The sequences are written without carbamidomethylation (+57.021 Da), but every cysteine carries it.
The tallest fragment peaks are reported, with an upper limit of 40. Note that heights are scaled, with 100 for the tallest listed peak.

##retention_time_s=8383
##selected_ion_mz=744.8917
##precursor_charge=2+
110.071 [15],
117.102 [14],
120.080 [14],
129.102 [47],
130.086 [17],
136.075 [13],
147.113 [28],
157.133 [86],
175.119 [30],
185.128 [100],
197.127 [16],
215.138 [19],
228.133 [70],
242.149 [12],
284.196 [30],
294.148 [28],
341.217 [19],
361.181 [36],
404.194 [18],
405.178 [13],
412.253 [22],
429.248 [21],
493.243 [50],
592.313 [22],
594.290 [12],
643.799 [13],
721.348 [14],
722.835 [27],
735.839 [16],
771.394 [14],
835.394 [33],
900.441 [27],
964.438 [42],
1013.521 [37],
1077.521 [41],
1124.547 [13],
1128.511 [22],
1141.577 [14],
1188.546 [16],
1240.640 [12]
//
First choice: AIVQLENEVAQM[+15.9949]K [99%]
Molecular formula: C63H109N17O22S
Cleavages seen: 10 of 12
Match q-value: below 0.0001
Measured neutral mass: 1487.769 Da
Residues the ladder does not order: A1-I2, A10-Q11
Explained peaks: y1-H2O = 129.10, y1-NH3 = 130.09, y1 = 147.11, a2 = 157.13, b2 = 185.13, int VQ = 228.13, int QL = 242.15, b3 = 284.20, y2 = 294.15, int IVQ = 341.22, y6^2+ = 361.18, y3-H2O = 404.19, y3-NH3 = 405.18, b4 = 412.25, y4-CH4SO = 429.25, y4 = 493.24, y5 = 592.31, y10-H2O^2+ = 594.29, y6 = 721.35, y7-CH4SO = 771.39, y7 = 835.39, y8-CH4SO = 900.44, y8 = 964.44, y9-CH4SO = 1013.52, y9 = 1077.52, y10-CH4SO = 1141.58, y10-NH3 = 1188.55

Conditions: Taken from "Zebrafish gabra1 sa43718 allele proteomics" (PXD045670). The sample analysed here came from Danio rerio. TCA precipitation, PreOmics iST tryptic digestion, C18 nanoLC (180 min gradient), Q Exactive Plus DDA top10 positive mode, label-free spectral counts. Recorded for this sample: material: whole brain homogenate. Protease used: trypsin.